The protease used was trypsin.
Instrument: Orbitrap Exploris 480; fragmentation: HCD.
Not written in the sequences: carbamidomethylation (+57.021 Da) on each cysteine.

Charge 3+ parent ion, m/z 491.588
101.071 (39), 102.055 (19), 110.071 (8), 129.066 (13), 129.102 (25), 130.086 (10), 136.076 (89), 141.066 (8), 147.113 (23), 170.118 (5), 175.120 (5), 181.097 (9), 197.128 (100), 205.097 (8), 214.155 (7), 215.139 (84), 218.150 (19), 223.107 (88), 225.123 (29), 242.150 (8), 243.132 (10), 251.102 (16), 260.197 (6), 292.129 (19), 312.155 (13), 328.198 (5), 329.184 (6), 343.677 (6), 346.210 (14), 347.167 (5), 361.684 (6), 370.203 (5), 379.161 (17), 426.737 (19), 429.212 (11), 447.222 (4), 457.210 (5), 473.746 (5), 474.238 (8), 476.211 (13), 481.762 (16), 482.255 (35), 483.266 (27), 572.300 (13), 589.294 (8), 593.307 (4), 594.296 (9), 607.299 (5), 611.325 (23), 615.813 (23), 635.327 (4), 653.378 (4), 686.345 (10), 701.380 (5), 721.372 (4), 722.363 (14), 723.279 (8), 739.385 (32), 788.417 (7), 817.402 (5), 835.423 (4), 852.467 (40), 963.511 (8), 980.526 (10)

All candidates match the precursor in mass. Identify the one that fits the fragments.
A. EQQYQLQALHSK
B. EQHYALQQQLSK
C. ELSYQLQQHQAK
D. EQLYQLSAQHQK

Answer C: ELSYQLQQHQAK. Count of matched b and y ions: 1 for A, 1 for B, 12 for C and 2 for D.

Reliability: confident, 99%
Peak identities: 136.08 = imm. Y; 223.11 = int. SY-CO; 215.14 = a2; 852.47 = y7; 101.07 = imm. Q; 482.26 = y8-NH3++; 739.39 = y6; 225.12 = b2-H2O; 483.27 = y4; 129.10 = y1-H2O; 611.33 = y5; 147.11 = y1; 615.81 = y10++; 102.06 = a1; 218.15 = y2; 426.74 = y7++; 292.13 = int. YQ; 379.16 = int. SYQ; 251.10 = int. SY; 722.36 = y6-NH3; 346.21 = y3; 572.30 = y9++; 312.16 = b3-H2O; 243.13 = b2; 980.53 = y8; 130.09 = y1-NH3; 594.30 = y5-NH3; 242.15 = int. QL; 110.07 = imm. H; 214.16 = int. QL-CO; 361.68 = y6-NH3++; 329.18 = y3-NH3; 607.30 = y10-NH3++; 328.20 = y3-H2O
Likely interfering peptide: KVIGSSESPIEGDR/3 at m/z 491.92, with 175.12 = y1; 347.17 = y3; 476.21 = y4; 589.29 = y5; 686.35 = y6; 701.38 = b7; 788.42 = b8